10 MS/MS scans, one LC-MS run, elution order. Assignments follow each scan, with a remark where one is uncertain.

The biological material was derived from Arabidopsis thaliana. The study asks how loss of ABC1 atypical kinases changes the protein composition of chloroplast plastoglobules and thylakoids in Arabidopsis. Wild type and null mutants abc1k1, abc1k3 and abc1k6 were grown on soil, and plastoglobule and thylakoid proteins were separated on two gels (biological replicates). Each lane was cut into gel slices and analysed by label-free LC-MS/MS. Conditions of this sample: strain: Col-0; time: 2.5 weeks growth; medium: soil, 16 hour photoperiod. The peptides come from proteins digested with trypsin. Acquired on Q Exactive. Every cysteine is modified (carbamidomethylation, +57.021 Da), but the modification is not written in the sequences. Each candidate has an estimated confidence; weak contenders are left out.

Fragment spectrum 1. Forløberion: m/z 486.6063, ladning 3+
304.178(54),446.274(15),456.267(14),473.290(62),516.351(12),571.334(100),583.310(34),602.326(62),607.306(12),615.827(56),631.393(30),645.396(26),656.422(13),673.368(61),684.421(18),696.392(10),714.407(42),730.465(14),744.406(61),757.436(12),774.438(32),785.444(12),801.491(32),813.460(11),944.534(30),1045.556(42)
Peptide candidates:
#1 KEIETLAAENLAR (good)
Precursor mass error: +5.8 ppm
Bond coverage: 4 of 12
Measured neutral mass: 1456.797 Da
Labelled peaks:
304.178(54) (?),446.274(15) (?),456.267(14) (?),473.290(62) (y4),516.351(12) (?),571.334(100) (?),583.310(34) (b5-H2O),602.326(62) (y5),607.306(12) (?),615.827(56) (?),631.393(30) (?),645.396(26) (?),656.422(13) (?),673.368(61) (y6),684.421(18) (?),696.392(10) (b6-H2O),714.407(42) (b6),730.465(14) (?),744.406(61) (y7),757.436(12) (?),774.438(32) (?),785.444(12) (b7),801.491(32) (?),813.460(11) (?),944.534(30) (?),1045.556(42) (?)
Probably co-isolated: RFPIGLEEQIKK, charge 3, m/z 486.62; its peaks: b2 304.178, y4 516.351, b5 571.334, y5 645.396, b6 684.421, y6 774.438

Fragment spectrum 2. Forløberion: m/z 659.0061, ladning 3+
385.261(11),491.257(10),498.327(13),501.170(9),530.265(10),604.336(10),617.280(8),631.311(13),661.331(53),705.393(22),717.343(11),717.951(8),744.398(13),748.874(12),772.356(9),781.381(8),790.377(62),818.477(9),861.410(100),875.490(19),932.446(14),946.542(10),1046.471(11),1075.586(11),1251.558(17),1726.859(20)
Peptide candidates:
#1 ILTAVVQGM(+15.99)NAAEGNTDVR (good)
Precursor mass error: +6.3 ppm
Bond coverage: 6 of 18
Protein match: Importin subunit beta-1 (KPNB1, Q9FJD4)
Measured neutral mass: 1973.996 Da
Labelled peaks:
385.261(11) (?),491.257(10) (?),498.327(13) (b5),501.170(9) (?),530.265(10) (?),604.336(10) (?),617.280(8) (?),631.311(13) (?),661.331(53) (y6),705.393(22) (?),717.343(11) (?),717.951(8) (?),744.398(13) (?),748.874(12) (?),772.356(9) (y7-H2O),781.381(8) (?),790.377(62) (y7),818.477(9) (?),861.410(100) (y8),875.490(19) (?),932.446(14) (y9),946.542(10) (?),1046.471(11) (y10),1075.586(11) (?),1251.558(17) (?),1726.859(20) (?)

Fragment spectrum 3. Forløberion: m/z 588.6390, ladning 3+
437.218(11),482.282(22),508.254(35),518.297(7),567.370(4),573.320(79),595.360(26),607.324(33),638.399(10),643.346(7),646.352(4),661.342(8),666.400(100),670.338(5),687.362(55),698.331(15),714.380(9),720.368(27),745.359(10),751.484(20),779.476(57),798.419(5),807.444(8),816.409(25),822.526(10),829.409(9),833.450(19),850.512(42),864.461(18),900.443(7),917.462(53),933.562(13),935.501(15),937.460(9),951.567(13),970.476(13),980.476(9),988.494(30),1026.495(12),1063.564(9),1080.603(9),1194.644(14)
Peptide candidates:
#1 VVGQETSQAGSLVAFDR (good)
Precursor mass error: +5.8 ppm
Bond coverage: 7 of 16
Measured neutral mass: 1762.895 Da
Labelled peaks:
437.218(11) (y3),482.282(22) (?),508.254(35) (y4),518.297(7) (?),567.370(4) (?),573.320(79) (?),595.360(26) (?),607.324(33) (y5),638.399(10) (?),643.346(7) (?),646.352(4) (?),661.342(8) (?),666.400(100) (?),670.338(5) (?),687.362(55) (?),698.331(15) (?),714.380(9) (?),720.368(27) (?),745.359(10) (?),751.484(20) (?),779.476(57) (?),798.419(5) (?),807.444(8) (y7),816.409(25) (?),822.526(10) (?),829.409(9) (b8),833.450(19) (?),850.512(42) (?),864.461(18) (y8),900.443(7) (b9),917.462(53) (?),933.562(13) (?),935.501(15) (y9),937.460(9) (?),951.567(13) (?),970.476(13) (?),980.476(9) (?),988.494(30) (?),1026.495(12) (b11-H2O),1063.564(9) (y10),1080.603(9) (?),1194.644(14) (?)

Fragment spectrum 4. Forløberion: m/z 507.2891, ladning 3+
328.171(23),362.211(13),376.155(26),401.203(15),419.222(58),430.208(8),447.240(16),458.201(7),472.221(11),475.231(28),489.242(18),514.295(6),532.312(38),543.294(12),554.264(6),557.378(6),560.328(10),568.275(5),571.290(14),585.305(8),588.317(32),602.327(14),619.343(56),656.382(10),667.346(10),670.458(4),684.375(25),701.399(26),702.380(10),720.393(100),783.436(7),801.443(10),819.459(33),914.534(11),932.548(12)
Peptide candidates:
#1 VNNFILVTSLGTNK (firm)
Precursor mass error: +3.2 ppm
Bond coverage: 7 of 13
Measured neutral mass: 1518.845 Da
Labelled peaks:
328.171(23) (?),362.211(13) (?),376.155(26) (?),401.203(15) (?),419.222(58) (y4),430.208(8) (?),447.240(16) (a4),458.201(7) (b4-NH3),472.221(11) (?),475.231(28) (b4),489.242(18) (?),514.295(6) (y5-H2O),532.312(38) (y5),543.294(12) (?),554.264(6) (?),557.378(6) (?),560.328(10) (?),568.275(5) (?),571.290(14) (b5-NH3),585.305(8) (?),588.317(32) (b5),602.327(14) (?),619.343(56) (y6),656.382(10) (?),667.346(10) (?),670.458(4) (?),684.375(25) (b6-NH3),701.399(26) (b6),702.380(10) (y7-H2O),720.393(100) (y7),783.436(7) (b7-NH3),801.443(10) (y8-H2O),819.459(33) (y8),914.534(11) (y9-H2O),932.548(12) (y9)

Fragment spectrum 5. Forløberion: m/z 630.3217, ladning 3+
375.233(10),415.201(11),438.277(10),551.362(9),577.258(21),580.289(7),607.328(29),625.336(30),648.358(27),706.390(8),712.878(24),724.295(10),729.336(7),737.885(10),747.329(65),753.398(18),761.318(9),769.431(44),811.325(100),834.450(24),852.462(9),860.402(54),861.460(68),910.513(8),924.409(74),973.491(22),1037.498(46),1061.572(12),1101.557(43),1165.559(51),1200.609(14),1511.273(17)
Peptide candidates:
#1 NAAGTPLVQILSM(+15.99)SEGER (good)
Precursor mass error: +3.8 ppm
Bond coverage: 8 of 17
Measured neutral mass: 1887.943 Da
Labelled peaks:
375.233(10) (?),415.201(11) (b5),438.277(10) (int PLVQ),551.362(9) (?),577.258(21) (y5),580.289(7) (?),607.328(29) (b7-H2O),625.336(30) (b7),648.358(27) (?),706.390(8) (b8-H2O),712.878(24) (?),724.295(10) (y6),729.336(7) (?),737.885(10) (y13^2),747.329(65) (y7-CH4SO),753.398(18) (?),761.318(9) (?),769.431(44) (?),811.325(100) (y7),834.450(24) (b9-H2O),852.462(9) (b9),860.402(54) (?),861.460(68) (?),910.513(8) (?),924.409(74) (y8),973.491(22) (?),1037.498(46) (y9),1061.572(12) (?),1101.557(43) (y10-CH4SO),1165.559(51) (y10),1200.609(14) (?),1511.273(17) (?)

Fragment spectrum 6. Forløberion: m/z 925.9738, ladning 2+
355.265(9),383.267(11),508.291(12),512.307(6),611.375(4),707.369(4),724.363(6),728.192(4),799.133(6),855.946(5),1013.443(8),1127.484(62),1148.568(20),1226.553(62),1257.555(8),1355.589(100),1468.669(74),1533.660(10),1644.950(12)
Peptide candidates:
#1 IGVLLEVNCETDFVSR (good)
Precursor mass error: +4.7 ppm
Bond coverage: 7 of 15
Measured neutral mass: 1849.933 Da
Labelled peaks:
355.265(9) (?),383.267(11) (b4),508.291(12) (y4),512.307(6) (?),611.375(4) (?),707.369(4) (?),724.363(6) (y6),728.192(4) (?),799.133(6) (?),855.946(5) (?),1013.443(8) (y8),1127.484(62) (y9),1148.568(20) (?),1226.553(62) (y10),1257.555(8) (?),1355.589(100) (y11),1468.669(74) (y12),1533.660(10) (?),1644.950(12) (?)

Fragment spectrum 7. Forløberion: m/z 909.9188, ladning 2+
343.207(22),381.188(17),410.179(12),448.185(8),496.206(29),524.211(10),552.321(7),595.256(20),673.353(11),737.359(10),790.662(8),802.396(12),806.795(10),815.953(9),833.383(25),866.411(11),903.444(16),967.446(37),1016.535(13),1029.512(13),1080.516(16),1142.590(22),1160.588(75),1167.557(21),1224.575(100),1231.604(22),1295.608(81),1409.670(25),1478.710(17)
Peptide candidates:
#1 DFFNAGSLTEQLDSM(+15.99)K (firm)
Precursor mass error: +4.9 ppm
Bond coverage: 8 of 15
Measured neutral mass: 1817.823 Da
Labelled peaks:
343.207(22) (?),381.188(17) (?),410.179(12) (b3),448.185(8) (?),496.206(29) (y4),524.211(10) (b4),552.321(7) (?),595.256(20) (b5),673.353(11) (y6-CH4SO),737.359(10) (y6),790.662(8) (?),802.396(12) (y7-CH4SO),806.795(10) (?),815.953(9) (?),833.383(25) (?),866.411(11) (?),903.444(16) (y8-CH4SO),967.446(37) (y8),1016.535(13) (?),1029.512(13) (?),1080.516(16) (y9),1142.590(22) (?),1160.588(75) (y11-CH4SO),1167.557(21) (y10),1224.575(100) (y11),1231.604(22) (?),1295.608(81) (y12),1409.670(25) (y13),1478.710(17) (?)

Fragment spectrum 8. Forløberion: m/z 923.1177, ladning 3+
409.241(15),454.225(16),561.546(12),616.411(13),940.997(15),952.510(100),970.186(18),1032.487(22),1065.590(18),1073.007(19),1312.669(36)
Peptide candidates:
#1 AVATESWGTELYFCSLSNQTIVYK (tentative)
Measured neutral mass: 2766.331 Da
Labelled peaks:
409.241(15) (y3),454.225(16) (b5-H2O),561.546(12) (?),616.411(13) (?),940.997(15) (?),952.510(100) (y8),970.186(18) (?),1032.487(22) (?),1065.590(18) (y9),1073.007(19) (?),1312.669(36) (y11)

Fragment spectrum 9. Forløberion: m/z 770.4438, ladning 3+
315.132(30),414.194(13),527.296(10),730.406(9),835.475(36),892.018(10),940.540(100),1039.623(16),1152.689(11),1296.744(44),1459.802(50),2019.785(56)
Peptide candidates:
#1 NEAVLLPIYGSLVPFHVATIR (good)
Precursor mass error: +6.6 ppm
Bond coverage: 8 of 20
Measured neutral mass: 2308.310 Da
Labelled peaks:
315.132(30) (b3),414.194(13) (b4),527.296(10) (?),730.406(9) (y13^2),835.475(36) (y15^2),892.018(10) (y16^2),940.540(100) (y8),1039.623(16) (?),1152.689(11) (y10),1296.744(44) (y12),1459.802(50) (y13),2019.785(56) (?)

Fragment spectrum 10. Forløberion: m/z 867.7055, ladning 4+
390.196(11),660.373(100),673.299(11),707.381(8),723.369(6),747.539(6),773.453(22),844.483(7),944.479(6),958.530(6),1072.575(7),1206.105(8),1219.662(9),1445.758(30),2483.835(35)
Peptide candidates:
#1 LFEVFASGKPVQFTAESLAPEFNNAIPSSLTR (good)
Precursor mass error: +4.5 ppm
Bond coverage: 9 of 31
Measured neutral mass: 3466.793 Da
Labelled peaks:
390.196(11) (b3),660.373(100) (y6),673.299(11) (int PEFNNA),707.381(8) (b6),723.369(6) (y13^2),747.539(6) (?),773.453(22) (y7),844.483(7) (y8),944.479(6) (?),958.530(6) (y9),1072.575(7) (y10),1206.105(8) (?),1219.662(9) (y11),1445.758(30) (y13),2483.835(35) (?)